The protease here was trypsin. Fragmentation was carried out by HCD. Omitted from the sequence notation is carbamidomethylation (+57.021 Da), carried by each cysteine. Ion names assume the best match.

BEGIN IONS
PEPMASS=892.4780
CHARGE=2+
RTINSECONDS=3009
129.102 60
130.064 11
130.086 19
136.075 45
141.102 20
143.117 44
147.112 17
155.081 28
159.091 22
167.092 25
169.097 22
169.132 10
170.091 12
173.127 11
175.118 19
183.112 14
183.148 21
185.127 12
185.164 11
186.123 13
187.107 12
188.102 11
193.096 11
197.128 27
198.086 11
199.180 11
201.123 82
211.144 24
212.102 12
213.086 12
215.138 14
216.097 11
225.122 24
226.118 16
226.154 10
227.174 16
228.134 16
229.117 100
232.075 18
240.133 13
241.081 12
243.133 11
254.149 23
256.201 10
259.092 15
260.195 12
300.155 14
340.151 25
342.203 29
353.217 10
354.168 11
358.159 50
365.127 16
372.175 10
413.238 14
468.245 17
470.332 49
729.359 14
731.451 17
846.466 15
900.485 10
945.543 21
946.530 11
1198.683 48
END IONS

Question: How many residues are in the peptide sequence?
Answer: 16 residues long.

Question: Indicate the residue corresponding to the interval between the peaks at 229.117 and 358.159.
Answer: The step is 129.042; glutamate (E) has residue mass 129.043 and matches it.

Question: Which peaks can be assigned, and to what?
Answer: 229.117 [b2] | 201.123 [a2] | 129.102 [y1-H2O] | 358.159 [b3] | 470.332 [y4] | 1198.683 [y11] | 340.151 [b3-H2O] | 254.149 [int PGV] | 945.543 [y8] | 130.086 [y1-NH3] | 147.112 [y1] | 731.451 [y6] | 468.245 [int PGVVD] | 846.466 [y7] | 260.195 [y2] | 354.168 [int EEL-H2O] | 372.175 [int EEL] | 353.217 [int PGVV]

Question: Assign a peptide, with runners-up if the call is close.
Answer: VEELDPGVVDNFPLLK, confident, 99%

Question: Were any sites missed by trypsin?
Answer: No, none.

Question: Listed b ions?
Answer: b2 and b3.